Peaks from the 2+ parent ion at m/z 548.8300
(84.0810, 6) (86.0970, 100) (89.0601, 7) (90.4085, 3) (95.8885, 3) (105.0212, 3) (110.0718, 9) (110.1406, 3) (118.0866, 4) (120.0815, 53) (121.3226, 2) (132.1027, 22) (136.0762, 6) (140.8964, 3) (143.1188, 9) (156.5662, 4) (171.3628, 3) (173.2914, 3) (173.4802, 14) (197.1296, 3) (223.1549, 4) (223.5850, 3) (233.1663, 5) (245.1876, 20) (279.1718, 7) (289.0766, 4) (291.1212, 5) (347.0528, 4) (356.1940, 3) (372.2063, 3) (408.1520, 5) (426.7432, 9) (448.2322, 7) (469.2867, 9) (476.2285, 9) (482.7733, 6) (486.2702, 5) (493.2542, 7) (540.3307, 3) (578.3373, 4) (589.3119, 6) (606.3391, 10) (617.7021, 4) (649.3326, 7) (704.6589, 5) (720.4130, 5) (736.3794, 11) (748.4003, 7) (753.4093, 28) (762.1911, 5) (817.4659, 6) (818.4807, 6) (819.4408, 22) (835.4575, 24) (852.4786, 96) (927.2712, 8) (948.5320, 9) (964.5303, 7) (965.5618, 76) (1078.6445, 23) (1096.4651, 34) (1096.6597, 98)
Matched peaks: 132.1027: y1 +I, 245.1876: y2 +L, 356.1940: b3 +QLN, 493.2542: b4 +H, 606.3391: b5 +L, 753.4093: b6 +F, 852.4786: b7 +V, 426.7432: b7(2+), 965.5618: b8 +L, 476.2285: b4-NH3, 589.3119: b5-NH3, 736.3794: b6-NH3, 835.4575: b7-NH3, 948.5320: b8-NH3, 1096.6597: p, 86.0970: imm L/I, 110.0718: imm H, 120.0815: imm F
Peptide matches: {"QLNHLFVLI": 0.99}
PTMs: none | Calculated monoisotopic mass: 1095.6441 Da | Matched intensity: 67% | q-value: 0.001 | Taxon: Homo sapiens | Neutral mass: 1095.645 Da | Residues the ladder does not order: Q1-N3

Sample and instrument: Sample source (organism): Homo sapiens. The sample: run type: fraction series; strain: SK-N-MC expressing HLA-A*02:01; material: cells; health: Ewing sarcoma; treatment: untreated; extract: HLA class I peptides (bb7.2 immunoprecipitation); fraction: 5. A protease was not used on the sample before the peptides were measured. Data were collected on Orbitrap Fusion.